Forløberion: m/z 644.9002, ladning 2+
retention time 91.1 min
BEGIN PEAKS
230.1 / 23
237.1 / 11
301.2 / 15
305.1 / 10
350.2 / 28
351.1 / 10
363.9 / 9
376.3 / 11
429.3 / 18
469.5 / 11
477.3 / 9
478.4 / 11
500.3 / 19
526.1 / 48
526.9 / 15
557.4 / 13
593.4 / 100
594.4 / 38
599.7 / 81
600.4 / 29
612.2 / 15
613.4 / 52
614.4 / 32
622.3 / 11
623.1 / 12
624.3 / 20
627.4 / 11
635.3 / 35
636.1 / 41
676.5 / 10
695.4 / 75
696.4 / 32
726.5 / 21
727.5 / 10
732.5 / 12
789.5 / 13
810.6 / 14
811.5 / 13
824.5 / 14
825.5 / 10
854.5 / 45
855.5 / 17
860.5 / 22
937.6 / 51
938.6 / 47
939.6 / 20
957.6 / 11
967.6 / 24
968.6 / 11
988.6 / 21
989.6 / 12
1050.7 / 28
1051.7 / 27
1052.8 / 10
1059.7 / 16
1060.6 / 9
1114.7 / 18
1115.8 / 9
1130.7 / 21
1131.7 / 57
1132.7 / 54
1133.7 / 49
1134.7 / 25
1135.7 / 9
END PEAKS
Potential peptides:
1. [TMT6plex]-AQALLQLFR [0.99]
Modifications: a TMT 6/10/11-plex tag on the N-terminus; Precursor mass error: -0.6 ppm; Share of listed intensity explained: 24%; Cleavages seen: 8 of 8; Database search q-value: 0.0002; Protein: Ribonuclease VapC (sepT2, Q71MI7)
Peak assignments:
ion	m/z
b4	613.4
b6	854.5
precursor-H2O++	636.1
b7	967.6
y7	860.5
y8	988.6
b5	726.5
b3	500.3
b8	1114.7
b2	429.3
b6 M+1	855.5
b1	301.2
y6	789.5
y8 M+1	989.6
b7 M+1	968.6
y5	676.5
b5 M+1	727.5
b8 M+1	1115.8

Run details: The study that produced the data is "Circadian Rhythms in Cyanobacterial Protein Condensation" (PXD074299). Sample from Synechococcus elongatus PCC 7942 = FACHB-805. Recorded for this sample: strain: PCC 7942; time: dusk; extract: insoluble pellet fraction. Protease used: trypsin. Instrument = Orbitrap Fusion Lumos; fragmentation = CID. Low-resolution MS/MS; allow 0.5 m/z on fragment masses.